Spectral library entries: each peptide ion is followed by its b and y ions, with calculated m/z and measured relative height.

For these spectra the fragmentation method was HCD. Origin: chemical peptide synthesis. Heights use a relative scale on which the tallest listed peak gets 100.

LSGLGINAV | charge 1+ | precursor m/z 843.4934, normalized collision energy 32
189.12	5	y2
201.12	9	b2
258.14	31	b3
303.17	24	y3
371.23	14	b4
416.25	6	y4
428.25	100	b5
473.27	5	y5
541.33	28	b6
586.36	4	y6
643.38	6	y7
655.38	15	b7
726.41	23	b8
730.41	3	y8

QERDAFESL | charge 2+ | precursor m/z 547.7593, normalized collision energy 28
132.10	38	y1
219.13	96	y2
258.11	2	b2
300.64	1	b5++
348.18	4	y3
374.17	5	b6++
414.21	2	b3
438.70	19	b7++
482.21	11	b8++
529.24	6	b4
600.27	19	b5
747.34	45	b6
837.41	4	y7
876.38	100	b7
963.42	25	b8
966.45	1	y8

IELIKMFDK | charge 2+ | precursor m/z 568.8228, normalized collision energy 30
147.11	25	y1
243.13	100	b2
262.14	8	y2
299.20	2	b5++
356.22	40	b3
391.22	3	y6++
409.21	15	y3
447.76	45	y7++
469.30	7	b4
512.28	40	y8++
540.25	27	y4
668.34	49	y5
728.44	7	b6
781.43	50	y6
875.51	3	b7
894.51	96	y7
990.53	14	b8
1023.55	39	y8

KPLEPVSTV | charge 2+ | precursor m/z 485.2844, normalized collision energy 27
118.09	49	y1
219.13	65	y2
226.15	4	b2
283.17	5	b5++
306.17	16	y3
332.71	6	b6++
339.24	6	b3
376.22	5	b7++
426.74	5	b8++
468.28	35	b4
502.29	20	y5
565.33	12	b5
631.33	2	y6
664.40	100	b6
751.43	81	b7
852.48	90	b8

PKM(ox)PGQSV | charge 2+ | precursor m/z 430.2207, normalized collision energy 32
118.09	51	y1
205.12	100	y2
226.15	56	b2
264.14	4	b5++
328.17	17	b6++
333.18	3	y3
371.68	20	b7++
373.19	40	b3
487.25	40	y5
527.26	8	b5
634.29	5	y6
655.32	23	b6
742.36	10	b7
762.38	21	y7

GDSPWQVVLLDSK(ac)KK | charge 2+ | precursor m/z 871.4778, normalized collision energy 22
147.11	6	y1
275.21	2	y2
532.35	15	y4
543.22	2	b5
647.37	15	y5
671.28	7	b6
741.94	51	y12++
760.46	16	y6
770.35	12	b7
785.45	100	y13++
869.42	17	b8
873.54	23	y7
972.61	32	y8
982.50	9	b9
1071.68	16	y9
1095.58	11	b10
1199.74	10	y10
1210.61	5	b11
1385.82	2	y11
1595.84	2	b14

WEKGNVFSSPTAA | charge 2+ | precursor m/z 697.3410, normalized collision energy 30
161.09	23	y2
262.14	11	y3
316.13	10	b2
359.19	100	y4
431.22	2	b7++
446.22	22	y5
474.73	2	b8++
501.25	3	b4
518.25	3	b9++
533.26	4	y6
615.29	9	b5
617.30	7	b11++
680.33	7	y7
714.36	25	b6
861.43	22	b7
948.46	16	b8
1035.49	49	b9
1078.55	7	y11
1233.59	7	b11

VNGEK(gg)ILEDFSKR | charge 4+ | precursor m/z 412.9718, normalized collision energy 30
175.12	25	y1
195.63	2	y3++
214.12	23	b2
269.16	36	y4++
271.14	7	b3
303.21	12	y2
326.67	32	y5++
336.52	2	y8+++
390.25	53	y3
391.20	37	y6++
400.18	5	b4
417.23	4	y9+++
447.74	100	y7++
460.25	18	y10+++
479.26	18	y11+++
492.26	2	b12+++
504.28	46	y8++
517.27	4	y12+++
537.31	58	y4
625.35	14	y9++
642.32	5	b5
652.34	100	y5
689.87	12	y10++
718.38	18	y11++
781.38	91	y6
894.47	38	y7
1007.55	10	y8

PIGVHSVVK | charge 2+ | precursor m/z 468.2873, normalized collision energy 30
147.11	24	y1
211.14	19	b2
246.18	9	y2
268.17	11	b3
296.17	8	b6++
334.71	2	y6++
345.70	9	b7++
363.22	5	y7++
367.23	2	b4
419.76	15	y8++
432.28	7	y4
504.29	3	b5
569.34	16	y5
591.32	3	b6
668.41	3	y6
690.39	12	b7
725.43	100	y7
789.46	8	b8
838.51	33	y8